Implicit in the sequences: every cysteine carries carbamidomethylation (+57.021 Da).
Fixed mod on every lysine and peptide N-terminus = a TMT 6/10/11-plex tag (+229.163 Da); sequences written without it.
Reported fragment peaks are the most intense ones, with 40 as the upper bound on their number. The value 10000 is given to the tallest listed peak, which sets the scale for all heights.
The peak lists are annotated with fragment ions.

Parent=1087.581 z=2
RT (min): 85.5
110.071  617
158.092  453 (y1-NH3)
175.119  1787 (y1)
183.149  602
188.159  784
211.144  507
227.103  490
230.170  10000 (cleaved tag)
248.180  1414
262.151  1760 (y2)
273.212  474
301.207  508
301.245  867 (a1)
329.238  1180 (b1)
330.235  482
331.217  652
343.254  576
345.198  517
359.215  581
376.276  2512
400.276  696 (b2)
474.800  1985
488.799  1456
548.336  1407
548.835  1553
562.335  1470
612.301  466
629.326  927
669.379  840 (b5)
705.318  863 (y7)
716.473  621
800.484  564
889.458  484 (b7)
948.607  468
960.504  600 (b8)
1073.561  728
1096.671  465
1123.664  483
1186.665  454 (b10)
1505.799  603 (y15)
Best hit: VAGPN(deam)GYAILLAVPGSSDSR - 85% / another sequence or form - 15%
Modified residues: deamidation on N5 | Elemental formula: C93[13C]4H157N24[15N]O31 | Explained intensity: 47% | Bonds covered: 9 of 19 | Measured neutral mass: 2173.147 Da

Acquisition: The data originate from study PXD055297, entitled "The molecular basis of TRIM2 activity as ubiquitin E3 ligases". Organisms in this study: Homo sapiens and Mus musculus. Lysis, reduction/alkylation, SP3 trypsin digestion, TMT isobaric labelling, pooling, offline high pH reversed-phase fractionation; nanoLC C18 with DDA on Orbitrap Fusion Lumos, positive mode. Sample conditions: method: TMT isobaric labelling, high pH reversed-phase fractionation, nanoLC-MS/MS DDA; fraction: fraction 3. For digestion, trypsin was used. These are HCD spectra.